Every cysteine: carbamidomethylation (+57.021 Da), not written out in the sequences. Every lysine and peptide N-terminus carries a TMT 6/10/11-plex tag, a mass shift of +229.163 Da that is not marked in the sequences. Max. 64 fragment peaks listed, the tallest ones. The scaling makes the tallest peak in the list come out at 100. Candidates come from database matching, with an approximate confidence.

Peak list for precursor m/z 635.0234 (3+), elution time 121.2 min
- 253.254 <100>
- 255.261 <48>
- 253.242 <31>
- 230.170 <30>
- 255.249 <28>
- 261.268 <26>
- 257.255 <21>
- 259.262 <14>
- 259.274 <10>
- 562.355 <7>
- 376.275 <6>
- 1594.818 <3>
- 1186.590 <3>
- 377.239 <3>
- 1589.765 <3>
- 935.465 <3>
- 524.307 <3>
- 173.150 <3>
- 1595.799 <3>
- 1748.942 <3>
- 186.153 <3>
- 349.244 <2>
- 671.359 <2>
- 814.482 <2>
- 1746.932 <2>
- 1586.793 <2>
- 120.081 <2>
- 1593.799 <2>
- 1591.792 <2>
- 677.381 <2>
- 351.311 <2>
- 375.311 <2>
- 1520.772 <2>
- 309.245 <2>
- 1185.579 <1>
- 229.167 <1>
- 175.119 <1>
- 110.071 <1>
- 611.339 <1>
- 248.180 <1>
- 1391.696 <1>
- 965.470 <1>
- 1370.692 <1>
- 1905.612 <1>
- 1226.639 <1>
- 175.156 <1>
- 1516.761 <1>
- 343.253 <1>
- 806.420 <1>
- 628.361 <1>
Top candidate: FFSKEEDWK
Estimated confidence: 0.90
Formula: C82[13C]12H138N15[15N]3O23; Error: -0.6 ppm; Explained intensity: 16%; Cleavages seen: 8 of 8; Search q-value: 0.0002
Identified fragments: y1 = 376.275; y2 = 562.355; y3 = 677.381; y4 = 806.420; y5 = 935.465; b1 = 377.239; b2 = 524.307; b3 = 611.339; b7++ = 671.359; a1 = 349.244; imm(F) = 120.081; tag ion = 230.170

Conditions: Species sampled: Mytilus galloprovincialis. Recorded for this sample: material: oocytes; multiplexed conditions: seawater control, DMSO 1.5 M, ethylene glycol 1.5 M, each cryoprotectant with flash freezing or monitored slow freezing; fraction: 6. Digestion protease: trypsin. Instrument = LTQ Orbitrap Elite.